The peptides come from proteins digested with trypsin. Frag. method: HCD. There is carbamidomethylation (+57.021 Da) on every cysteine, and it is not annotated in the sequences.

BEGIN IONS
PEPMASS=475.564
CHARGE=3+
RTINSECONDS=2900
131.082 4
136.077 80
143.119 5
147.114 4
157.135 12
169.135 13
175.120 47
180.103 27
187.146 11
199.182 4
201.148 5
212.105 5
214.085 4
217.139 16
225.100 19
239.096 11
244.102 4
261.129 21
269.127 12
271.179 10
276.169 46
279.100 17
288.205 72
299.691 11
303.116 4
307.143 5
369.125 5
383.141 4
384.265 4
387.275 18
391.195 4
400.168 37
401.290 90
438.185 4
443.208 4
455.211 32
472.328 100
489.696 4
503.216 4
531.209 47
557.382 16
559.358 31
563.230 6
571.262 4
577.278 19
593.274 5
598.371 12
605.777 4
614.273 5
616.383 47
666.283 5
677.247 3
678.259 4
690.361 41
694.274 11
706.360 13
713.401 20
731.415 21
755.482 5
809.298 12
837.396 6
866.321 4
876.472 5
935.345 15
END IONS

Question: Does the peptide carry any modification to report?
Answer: Modifications to report: none.

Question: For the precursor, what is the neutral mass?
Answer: Take the m/z, subtract 1.00728, multiply what remains by 3, and you get 1423.670 Da.

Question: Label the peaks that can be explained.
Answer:
175.120	y1
288.205	y2
401.290	y3
201.148	y3(2+)
472.328	y4
559.358	y5
616.383	y6
731.415	y7
400.168	b4
531.209	b5
694.274	b6
809.298	b7
866.321	b8
271.179	y2-NH3
384.265	y3-NH3
598.371	y6-H2O
299.691	y6-H2O(2+)
713.401	y7-H2O
876.472	y8-H2O
383.141	b4-NH3
677.247	b6-NH3
935.345	b9-H2O
503.216	a5
666.283	a6
212.105	PN internal
269.127	PNG internal
279.100	YD internal
303.116	NGM internal
563.230	PNGMY internal
678.259	PNGMYD internal
136.077	Imm-Y

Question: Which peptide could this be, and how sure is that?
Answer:
#1 MPNGMYDGSALIR 99%

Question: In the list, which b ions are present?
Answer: b4, b5, b6, b7 and b8.

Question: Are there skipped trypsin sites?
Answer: No missed sites.